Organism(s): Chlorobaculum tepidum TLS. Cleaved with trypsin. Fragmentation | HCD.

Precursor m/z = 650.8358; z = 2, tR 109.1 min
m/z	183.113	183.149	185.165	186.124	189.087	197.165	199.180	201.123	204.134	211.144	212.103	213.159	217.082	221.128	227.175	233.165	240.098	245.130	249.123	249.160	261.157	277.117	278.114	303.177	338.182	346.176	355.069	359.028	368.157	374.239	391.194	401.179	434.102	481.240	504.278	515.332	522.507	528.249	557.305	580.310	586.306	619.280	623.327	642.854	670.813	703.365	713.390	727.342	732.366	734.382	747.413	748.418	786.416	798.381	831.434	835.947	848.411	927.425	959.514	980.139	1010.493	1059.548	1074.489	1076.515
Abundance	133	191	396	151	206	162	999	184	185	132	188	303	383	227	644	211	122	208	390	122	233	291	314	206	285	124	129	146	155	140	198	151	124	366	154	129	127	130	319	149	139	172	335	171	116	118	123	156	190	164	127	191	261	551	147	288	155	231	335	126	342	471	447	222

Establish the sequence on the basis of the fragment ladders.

The precursor sits at m/z 650.8358 with charge 2+, so the neutral mass is 1299.657 Da.

y ions in order from the C-terminus, measured from water plus a proton (19.018):
y2 204.134: +185.116 = a gap, perhaps G + K
y4 481.240: +277.106 = a gap, perhaps N + Y
y5 580.310: +99.070 = V
y6 727.342: +147.032 = M(+15.99)
y7 798.381: +71.039 = A
y8 927.425: +129.044 = E
y9 1074.489: +147.064 = F
Between the last y ion and the whole peptide (MH+): 226.18 = tentatively L/I + L/I

b ladder, read from the N-terminal end, beginning with a proton (1.007):
b2 227.175: +226.168 = tentatively L/I + L/I
b3 374.239: +147.064 = F

Sequence with mass gaps: {226.168}FEAM[Oxidation]V{277.106}{185.116}.

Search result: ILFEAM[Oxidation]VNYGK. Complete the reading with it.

Gap 226.168 -> IL (226.168)
Gap 277.106 -> NY (277.106)
Gap 185.116 -> GK (185.116)
Whole peptide: calculated 1299.653 Da, measured 1299.657.

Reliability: very high
Fragment assignments:
- y2-H2O+, 186.124
- a2+, 199.180
- y2+, 204.134
- b2+, 227.175
- b3+, 374.239
- y4+, 481.240
- y5+, 580.310
- y6+, 727.342
- y7-CH4SO+, 734.382
- y7+, 798.381
- y8+, 927.425
- y9-CH4SO+, 1010.493
- y9+, 1074.489